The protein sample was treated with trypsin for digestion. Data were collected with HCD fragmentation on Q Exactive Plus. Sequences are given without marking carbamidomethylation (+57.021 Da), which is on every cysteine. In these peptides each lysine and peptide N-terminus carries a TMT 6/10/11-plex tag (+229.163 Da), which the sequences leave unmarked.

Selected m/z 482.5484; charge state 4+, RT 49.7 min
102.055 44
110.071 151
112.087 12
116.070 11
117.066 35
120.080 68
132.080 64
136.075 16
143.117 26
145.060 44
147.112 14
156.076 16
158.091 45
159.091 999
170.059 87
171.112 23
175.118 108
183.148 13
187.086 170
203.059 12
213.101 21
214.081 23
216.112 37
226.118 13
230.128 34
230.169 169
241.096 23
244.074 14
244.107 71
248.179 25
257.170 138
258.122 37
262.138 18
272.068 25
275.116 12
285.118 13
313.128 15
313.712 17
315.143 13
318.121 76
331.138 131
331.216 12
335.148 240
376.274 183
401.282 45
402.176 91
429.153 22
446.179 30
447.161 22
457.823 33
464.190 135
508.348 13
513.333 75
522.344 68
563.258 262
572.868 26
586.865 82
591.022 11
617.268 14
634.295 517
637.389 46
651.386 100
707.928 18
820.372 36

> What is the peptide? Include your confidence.
TLKLEEELHK
P(correct): 0.99
Also possible: n/a

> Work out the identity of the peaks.
y1 376.274; intact tag 230.169; imm H 110.071; y2++ 257.170; b7++ 651.386; b6++ 586.865; y2 513.333; b5++ 522.344; b3++ 401.282; imm E 102.055; b4++ 457.823; b8++ 707.928; y3++ 313.712; b1 331.216

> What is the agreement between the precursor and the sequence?
Taking 482.5512 as the calculated m/z, the error equals -5.9 ppm.

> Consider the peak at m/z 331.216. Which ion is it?
It is b1 at m/z 331.216: the first residue (T), charge 1+.